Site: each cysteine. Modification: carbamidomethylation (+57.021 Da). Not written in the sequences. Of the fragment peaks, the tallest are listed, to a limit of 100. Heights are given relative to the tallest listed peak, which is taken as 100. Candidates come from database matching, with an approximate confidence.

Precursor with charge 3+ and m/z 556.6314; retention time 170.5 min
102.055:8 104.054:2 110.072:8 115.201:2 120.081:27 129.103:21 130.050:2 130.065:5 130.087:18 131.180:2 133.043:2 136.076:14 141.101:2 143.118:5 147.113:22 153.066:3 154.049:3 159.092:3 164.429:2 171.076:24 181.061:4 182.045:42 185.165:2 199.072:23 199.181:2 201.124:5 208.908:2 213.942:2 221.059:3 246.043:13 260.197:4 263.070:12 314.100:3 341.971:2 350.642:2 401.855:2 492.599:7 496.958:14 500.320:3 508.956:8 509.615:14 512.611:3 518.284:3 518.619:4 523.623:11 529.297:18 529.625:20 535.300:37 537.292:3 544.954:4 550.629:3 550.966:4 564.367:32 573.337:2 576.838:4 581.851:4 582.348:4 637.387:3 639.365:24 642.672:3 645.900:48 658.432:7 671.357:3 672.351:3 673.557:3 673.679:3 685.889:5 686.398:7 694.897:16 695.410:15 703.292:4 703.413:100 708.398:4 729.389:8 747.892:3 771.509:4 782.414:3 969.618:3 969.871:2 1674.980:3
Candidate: DM(ox)DYSRIIERLLK (confidence 0.99)
Modifications: oxidation on M2 | Chemical formula: C72H122N20O23S | Monoisotopic mass: 1666.8712 Da | Intensity explained: 48% | Protein match: Diacylglycerol O-acyltransferase 1 (DGAT1, O75907) | Protein positions: 313-325 | Precursor neutral mass: 1666.872 Da | Order not fixed by the main ion series: D1-M2, S5-I7, I8-L11
Annotated peaks: y1 +K at 147.113, y2 +L at 260.197, y6 at 771.509, y9^2 +SRI at 564.367, y10^2 +Y at 645.900, y11^2 +D at 703.413, b2 +DM(ox) at 263.070, y1-18 at 129.103, y1-17 at 130.087, y10-17^2 at 637.387, y11-17^2 at 694.897, b2-64 at 199.072, b3-64 at 314.100, parent-64^3 at 535.300, parent-18^3 at 550.629, imm. E at 102.055, imm. M at 104.054, imm. Y at 136.076, parent-18^3+i at 550.966

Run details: In terms of species, the sample is from Homo sapiens. The enzyme used for digestion was trypsin. Fragmentation mode: HCD.